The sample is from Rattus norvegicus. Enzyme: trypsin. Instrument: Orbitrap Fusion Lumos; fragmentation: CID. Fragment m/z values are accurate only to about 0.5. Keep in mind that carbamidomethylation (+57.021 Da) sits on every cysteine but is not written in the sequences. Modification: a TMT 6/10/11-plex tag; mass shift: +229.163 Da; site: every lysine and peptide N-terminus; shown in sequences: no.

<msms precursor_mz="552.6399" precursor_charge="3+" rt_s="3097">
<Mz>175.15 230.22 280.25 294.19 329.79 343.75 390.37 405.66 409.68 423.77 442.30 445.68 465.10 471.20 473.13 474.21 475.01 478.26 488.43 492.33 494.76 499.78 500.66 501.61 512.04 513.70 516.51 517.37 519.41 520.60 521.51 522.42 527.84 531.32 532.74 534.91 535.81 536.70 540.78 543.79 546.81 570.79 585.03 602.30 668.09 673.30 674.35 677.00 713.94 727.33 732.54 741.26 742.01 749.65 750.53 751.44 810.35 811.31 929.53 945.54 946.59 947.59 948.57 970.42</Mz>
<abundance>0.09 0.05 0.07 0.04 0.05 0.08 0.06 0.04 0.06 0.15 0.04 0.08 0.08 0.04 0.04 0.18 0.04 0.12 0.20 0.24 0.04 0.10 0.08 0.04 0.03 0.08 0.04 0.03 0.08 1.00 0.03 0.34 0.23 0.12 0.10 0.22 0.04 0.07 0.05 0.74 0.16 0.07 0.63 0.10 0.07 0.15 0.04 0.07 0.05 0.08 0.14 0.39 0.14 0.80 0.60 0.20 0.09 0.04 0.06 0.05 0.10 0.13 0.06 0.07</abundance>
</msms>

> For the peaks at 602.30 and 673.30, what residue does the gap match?
The residue matching the gap of 71.00 is alanine (A), residue mass 71.04.

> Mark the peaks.
b(6)^2 (585.03); b(9)^2 (741.26); b(4)^2 (492.33); b(5)^2 (527.84); y(4) (488.43); precursor-H2O^3 (546.81); y(6) (673.30); b(3)^2 (423.77); b(9)-H2O^2 (732.54); y(5) (602.30); y(7) (810.35); y(1) (175.15); b(2)^2 (343.75); b(8)^2 (677.00); y(8) (970.42); y(7)^2 (405.66); y(4)-NH3 (471.20); y(7) 13C (811.31); y(6) 13C (674.35)

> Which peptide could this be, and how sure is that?
#1 KVCHANPSER 0.99

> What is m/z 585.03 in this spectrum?
Ion b(6)^2 is the peak at m/z 585.03: the first 6 residues (KVCHAN), charge 2+.

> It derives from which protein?
Coatomer subunit beta (Copb1, P23514), residues 233 to 242.